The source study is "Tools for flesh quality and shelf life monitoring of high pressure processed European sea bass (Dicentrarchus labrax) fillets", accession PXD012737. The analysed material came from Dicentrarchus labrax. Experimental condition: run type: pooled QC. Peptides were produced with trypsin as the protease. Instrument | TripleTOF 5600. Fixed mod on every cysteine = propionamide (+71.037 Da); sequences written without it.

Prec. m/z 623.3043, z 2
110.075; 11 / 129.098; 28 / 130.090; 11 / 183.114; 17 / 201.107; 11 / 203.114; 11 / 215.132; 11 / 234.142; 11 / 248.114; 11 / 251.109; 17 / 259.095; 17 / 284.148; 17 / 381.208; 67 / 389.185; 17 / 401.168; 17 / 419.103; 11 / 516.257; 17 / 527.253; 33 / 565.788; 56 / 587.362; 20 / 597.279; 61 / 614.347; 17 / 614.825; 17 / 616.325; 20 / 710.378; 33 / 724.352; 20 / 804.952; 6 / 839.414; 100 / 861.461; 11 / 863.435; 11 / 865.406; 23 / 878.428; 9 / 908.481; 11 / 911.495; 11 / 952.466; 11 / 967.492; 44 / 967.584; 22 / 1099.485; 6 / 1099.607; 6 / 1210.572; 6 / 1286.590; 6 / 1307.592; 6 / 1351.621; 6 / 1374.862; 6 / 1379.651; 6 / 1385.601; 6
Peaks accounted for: y2 (234.142), y3 (381.208), b3-H2O (389.185), y9^2 (565.788), y5 (597.279), y6 (710.378), y7 (839.414), b7 (865.406), y8 (967.492), b9 (1099.485)
Suggested sequence: DYKEITDFSK
P(correct): 99%
Alternatives: none in contention
Modifications: none; Mass error: +1.3 ppm; Intensity explained: 47%; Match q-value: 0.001; Organism: Dicentrarchus labrax